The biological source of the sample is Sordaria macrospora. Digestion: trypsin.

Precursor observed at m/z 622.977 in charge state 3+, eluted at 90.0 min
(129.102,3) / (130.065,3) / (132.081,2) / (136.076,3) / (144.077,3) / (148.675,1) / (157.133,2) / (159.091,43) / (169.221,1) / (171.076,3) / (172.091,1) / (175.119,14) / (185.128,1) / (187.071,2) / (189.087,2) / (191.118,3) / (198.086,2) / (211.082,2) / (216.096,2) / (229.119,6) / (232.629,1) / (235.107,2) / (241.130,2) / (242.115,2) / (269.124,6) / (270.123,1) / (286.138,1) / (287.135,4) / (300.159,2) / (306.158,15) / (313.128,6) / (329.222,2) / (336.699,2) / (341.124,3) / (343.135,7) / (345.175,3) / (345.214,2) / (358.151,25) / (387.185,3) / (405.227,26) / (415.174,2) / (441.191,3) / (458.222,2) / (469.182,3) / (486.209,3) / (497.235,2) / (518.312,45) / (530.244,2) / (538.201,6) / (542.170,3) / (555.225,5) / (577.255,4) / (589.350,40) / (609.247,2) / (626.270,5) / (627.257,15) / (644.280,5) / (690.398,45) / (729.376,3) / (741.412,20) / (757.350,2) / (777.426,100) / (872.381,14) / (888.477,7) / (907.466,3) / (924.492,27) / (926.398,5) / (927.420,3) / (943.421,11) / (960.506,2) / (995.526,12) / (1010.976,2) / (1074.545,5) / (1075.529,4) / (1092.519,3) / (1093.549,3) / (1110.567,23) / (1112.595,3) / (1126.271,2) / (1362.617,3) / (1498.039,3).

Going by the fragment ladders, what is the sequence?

Precursor m/z 622.977, charge 3+, neutral mass 1865.909 Da.

y ions in order from the C-terminus, measured from water plus a proton (19.018):
y1 175.119: +156.101 = R
y2 306.158: +131.039 = M
y3 405.227: +99.069 = V
y4 518.312: +113.085 = L/I
y5 589.350: +71.038 = A
y6 690.398: +101.048 = T
y7 777.426: +87.028 = S
y8 924.492: +147.066 = F
y9 995.526: +71.034 = A
y10 1110.567: +115.041 = D
Mass difference, last y ion to MH+: 756.35 = a stretch that the mass alone does not identify

With a proton (1.007) as the starting point, the b ladder from the N-terminus reads:
b? 358.151: +357.144 = a stretch that the mass alone does not identify
b? 415.174: +57.023 = G
b? 486.209: +71.035 = A
b? 644.280: +158.071 = a gap consistent with A + S, or G + T
b? 757.350: +113.070 = L/I
b? 872.381: +115.031 = D
b? 943.421: +71.040 = A

These steps get as far as <357.144>GA<158.071>LDAFSTALVMR, leaving the gaps open. Any L could be I.

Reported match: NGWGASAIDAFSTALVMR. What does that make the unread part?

Gap 357.144 -> NGW (357.144)
Gap 158.071 -> SA (158.069)
The whole peptide comes to 1865.909 Da, against 1865.909 measured.

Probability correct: 99%
Peak annotations: y7 at 777.43; y4 at 518.31; y6 at 690.40; imm. W at 159.09; y5 at 589.35; y8 at 924.49; y3 at 405.23; b3 at 358.15; y10 at 1110.57; y2 at 306.16; b7-NH3 at 627.26; y1 at 175.12; b9 at 872.38; y9 at 995.53; b10 at 943.42; ID internal at 229.12; b10-NH3 at 926.40; b7-H2O at 626.27; b7 at 644.28; b6-H2O at 555.23; GASA internal at 287.14; a2 at 144.08; b5-NH3 at 469.18; y10-NH3 at 1093.55; b3-NH3 at 341.12; y8-NH3 at 907.47; b5 at 486.21; ST-H2O internal at 171.08; SAID internal at 387.19; GAS internal at 216.10; AI-CO internal at 157.13; b8 at 757.35; b4 at 415.17; DA internal at 187.07; y6-H2O++ at 336.70; ST internal at 189.09; FS internal at 235.11; GAS-H2O internal at 198.09; AI internal at 185.13